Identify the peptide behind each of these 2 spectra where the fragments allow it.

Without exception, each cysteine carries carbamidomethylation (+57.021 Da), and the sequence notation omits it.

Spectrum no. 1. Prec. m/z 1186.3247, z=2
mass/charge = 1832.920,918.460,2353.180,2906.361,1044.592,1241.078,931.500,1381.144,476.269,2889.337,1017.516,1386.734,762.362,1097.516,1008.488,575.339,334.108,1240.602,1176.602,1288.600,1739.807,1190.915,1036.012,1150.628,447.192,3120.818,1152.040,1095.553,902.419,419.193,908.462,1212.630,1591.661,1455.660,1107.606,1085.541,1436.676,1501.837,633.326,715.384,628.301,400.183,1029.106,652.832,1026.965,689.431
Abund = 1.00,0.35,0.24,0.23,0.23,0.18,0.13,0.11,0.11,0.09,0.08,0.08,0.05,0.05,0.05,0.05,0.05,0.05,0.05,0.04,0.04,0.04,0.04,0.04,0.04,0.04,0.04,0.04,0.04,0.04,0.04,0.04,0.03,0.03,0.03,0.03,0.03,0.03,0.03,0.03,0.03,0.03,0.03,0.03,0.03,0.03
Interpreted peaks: none made
First choice: unassigned

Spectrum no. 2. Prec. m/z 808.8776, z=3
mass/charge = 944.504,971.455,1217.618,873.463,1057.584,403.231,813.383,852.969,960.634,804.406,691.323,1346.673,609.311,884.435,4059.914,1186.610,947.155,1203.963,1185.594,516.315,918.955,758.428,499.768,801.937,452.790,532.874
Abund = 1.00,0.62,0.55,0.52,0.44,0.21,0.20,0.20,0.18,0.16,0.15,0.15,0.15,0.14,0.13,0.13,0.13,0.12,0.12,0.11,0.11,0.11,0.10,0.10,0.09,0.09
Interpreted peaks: none made
First choice: no reliable match

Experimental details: Sample organism: Nematostella vectensis. Proteolytic enzyme: trypsin. MS instrument: Q Exactive. Charge deconvolution was applied to those fragments whose charge was readable.